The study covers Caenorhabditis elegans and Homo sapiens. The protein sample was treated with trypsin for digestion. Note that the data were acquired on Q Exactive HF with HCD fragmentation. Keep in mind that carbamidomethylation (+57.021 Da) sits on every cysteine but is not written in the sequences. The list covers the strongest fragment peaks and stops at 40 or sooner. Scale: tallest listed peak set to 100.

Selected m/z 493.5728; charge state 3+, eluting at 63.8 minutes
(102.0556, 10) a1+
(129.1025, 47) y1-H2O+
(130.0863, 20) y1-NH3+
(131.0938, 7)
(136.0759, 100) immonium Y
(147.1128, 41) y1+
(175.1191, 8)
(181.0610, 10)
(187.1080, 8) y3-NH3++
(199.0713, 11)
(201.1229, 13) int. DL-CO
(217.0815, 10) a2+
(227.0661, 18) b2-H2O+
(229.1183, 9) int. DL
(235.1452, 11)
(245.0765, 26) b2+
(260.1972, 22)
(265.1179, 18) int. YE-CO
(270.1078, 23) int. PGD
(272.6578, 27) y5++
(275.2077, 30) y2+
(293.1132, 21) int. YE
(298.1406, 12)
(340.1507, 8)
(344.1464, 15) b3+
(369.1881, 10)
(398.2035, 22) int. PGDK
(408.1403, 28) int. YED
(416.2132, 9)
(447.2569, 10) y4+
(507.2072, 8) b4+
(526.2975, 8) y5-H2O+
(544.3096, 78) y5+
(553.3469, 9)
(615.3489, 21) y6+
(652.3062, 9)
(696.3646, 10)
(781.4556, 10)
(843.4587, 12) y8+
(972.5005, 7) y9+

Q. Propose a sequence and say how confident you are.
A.
- EDVYEDLAPGDKK [0.99]